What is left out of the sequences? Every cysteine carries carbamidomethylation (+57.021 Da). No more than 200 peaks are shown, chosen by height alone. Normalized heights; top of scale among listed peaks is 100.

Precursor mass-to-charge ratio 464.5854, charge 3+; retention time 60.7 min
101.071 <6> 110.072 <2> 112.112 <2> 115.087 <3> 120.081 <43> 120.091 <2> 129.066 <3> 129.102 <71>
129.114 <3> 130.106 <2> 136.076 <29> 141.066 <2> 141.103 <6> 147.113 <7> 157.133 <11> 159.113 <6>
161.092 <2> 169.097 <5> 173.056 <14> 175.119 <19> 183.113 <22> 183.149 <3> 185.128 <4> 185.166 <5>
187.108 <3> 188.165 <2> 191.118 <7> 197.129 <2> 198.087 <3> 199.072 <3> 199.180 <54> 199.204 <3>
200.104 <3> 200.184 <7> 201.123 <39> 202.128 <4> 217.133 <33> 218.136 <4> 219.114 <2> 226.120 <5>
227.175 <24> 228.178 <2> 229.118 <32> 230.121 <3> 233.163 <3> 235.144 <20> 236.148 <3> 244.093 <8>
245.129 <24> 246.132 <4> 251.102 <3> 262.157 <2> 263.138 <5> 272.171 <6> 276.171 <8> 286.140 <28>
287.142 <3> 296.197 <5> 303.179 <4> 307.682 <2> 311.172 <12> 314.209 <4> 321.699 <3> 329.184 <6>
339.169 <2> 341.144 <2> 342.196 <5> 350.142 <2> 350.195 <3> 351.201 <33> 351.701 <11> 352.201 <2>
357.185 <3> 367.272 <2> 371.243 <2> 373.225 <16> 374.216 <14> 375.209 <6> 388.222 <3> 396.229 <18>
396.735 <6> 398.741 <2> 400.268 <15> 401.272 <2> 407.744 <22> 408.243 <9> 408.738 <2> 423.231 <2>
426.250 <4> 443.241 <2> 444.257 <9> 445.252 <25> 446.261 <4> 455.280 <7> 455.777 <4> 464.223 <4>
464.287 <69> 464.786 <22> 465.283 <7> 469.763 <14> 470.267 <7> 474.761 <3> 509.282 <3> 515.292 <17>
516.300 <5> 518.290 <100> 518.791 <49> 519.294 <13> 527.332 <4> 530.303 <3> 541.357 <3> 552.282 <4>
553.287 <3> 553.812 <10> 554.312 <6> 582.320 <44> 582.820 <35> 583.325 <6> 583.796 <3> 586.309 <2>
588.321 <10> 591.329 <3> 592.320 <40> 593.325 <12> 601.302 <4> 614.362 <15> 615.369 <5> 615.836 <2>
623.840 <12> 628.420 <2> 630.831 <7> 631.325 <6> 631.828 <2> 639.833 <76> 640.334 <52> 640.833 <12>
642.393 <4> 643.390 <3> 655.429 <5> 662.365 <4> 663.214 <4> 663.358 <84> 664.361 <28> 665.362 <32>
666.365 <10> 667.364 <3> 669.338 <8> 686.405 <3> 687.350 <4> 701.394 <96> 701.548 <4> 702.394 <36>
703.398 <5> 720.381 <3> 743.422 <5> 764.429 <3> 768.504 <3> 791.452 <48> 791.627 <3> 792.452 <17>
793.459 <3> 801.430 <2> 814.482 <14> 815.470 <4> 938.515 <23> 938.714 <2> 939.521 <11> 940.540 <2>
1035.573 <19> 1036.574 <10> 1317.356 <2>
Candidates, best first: {"LDGAPFKAFAAQR": 0.99}
Mods: none | Monoisotopic mass: 1390.7357 Da | Share of listed intensity explained: 53% | Observed mass: 1390.734 Da
Peaks accounted for: 101.071: Imm-Q | 120.081: Imm-F | 129.066: int GA | 129.114: Imm-R | 141.103: int AP-CO | 169.097: int AP | 173.056: int DG | 175.119: y1 | 200.104: int AQ | 201.123: a2 | 202.128: a2 M+1 | 217.133: int PF-CO | 218.136: int PF-CO M+1 | 226.120: int GAP | 229.118: b2 | 230.121: b2 M+1 | 244.093: int DGA | 245.129: int PF | 246.132: int PF M+1 | 276.171: int FK | 286.140: b3 | 287.142: b3 M+1 | 303.179: y2 | 339.169: b4-H2O | 341.144: int DGAP | 357.185: y3-NH3 | 373.225: int PFK | 374.216: y3 | 396.229: y7++ | 445.252: y4 | 469.763: y8++ | 470.267: y8++ M+1 | 518.290: y9++ | 518.791: y9++ M+1 | 519.294: y9++ M+2 | 553.812: y10++ | 554.312: y10++ M+1 | 582.320: y11++ | 582.820: y11++ M+1 | 583.325: y11++ M+2 | 591.329: int PFKAF | 592.320: y5 | 593.325: y5 M+1 | 601.302: b6 | 630.831: y12-H2O++ | 631.325: y12-NH3++ | 631.828: y12-NH3++ M+1 | 639.833: y12++ | 640.334: y12++ M+1 | 640.833: y12++ M+2 | 662.365: int PFKAFA | 663.358: y6 | 664.361: y6 M+1 | 791.452: y7 | 792.452: y7 M+1 | 793.459: y7 M+2 | 938.515: y8 | 939.521: y8 M+1 | 1035.573: y9 | 1036.574: y9 M+1
Probable second peptide in the scan: FADYELKGVPVR (3+), giving 219.114: b2 | 371.243: y3 | 527.332: y5 | 655.429: y6 | 768.504: y7

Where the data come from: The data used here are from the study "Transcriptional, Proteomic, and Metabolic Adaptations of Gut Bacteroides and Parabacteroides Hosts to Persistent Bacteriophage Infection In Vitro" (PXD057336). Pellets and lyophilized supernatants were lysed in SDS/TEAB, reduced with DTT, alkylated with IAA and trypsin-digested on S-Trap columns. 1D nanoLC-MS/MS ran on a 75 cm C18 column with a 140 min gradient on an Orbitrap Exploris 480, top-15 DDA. The peptides come from proteins digested with trypsin. The spectra come from Orbitrap Exploris 480, and fragmentation was by HCD.